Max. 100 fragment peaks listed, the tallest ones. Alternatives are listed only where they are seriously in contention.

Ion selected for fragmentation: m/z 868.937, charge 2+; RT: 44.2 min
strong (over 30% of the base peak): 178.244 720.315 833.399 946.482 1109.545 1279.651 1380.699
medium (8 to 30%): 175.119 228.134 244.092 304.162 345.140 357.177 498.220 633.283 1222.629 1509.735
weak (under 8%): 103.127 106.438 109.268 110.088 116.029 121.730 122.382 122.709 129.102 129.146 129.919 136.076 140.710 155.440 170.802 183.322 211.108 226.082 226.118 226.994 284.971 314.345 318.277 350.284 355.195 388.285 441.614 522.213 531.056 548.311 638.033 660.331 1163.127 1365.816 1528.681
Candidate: LNETGLYIISAEEER
How sure: almost certain
Elemental formula: C75H121N19O28; Calculated mass: 1735.8628 Da; Matched intensity: 72%; Bonds covered: 11 of 14; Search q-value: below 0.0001; Precursor neutral mass: 1735.859 Da; Order taken from the database: L1-N2, A11-E13
Labelled peaks:
Imm-Y	136.08
y1	175.12
b2-NH3	211.11
int. NE-H2O	226.08
b2	228.13
int. NE	244.09
y2	304.16
int. NET	345.14
b3	357.18
b5-NH3	498.22
y5	633.28
y6	720.32
y7	833.40
y8	946.48
y9	1109.55
y10	1222.63
y11	1279.65
y12	1380.70
y13	1509.74

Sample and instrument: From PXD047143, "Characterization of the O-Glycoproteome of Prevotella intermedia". The biological source of the sample is Prevotella intermedia ATCC 25611 = DSM 20706. Protein cleavage by trypsin. Recorded on Orbitrap Fusion Lumos.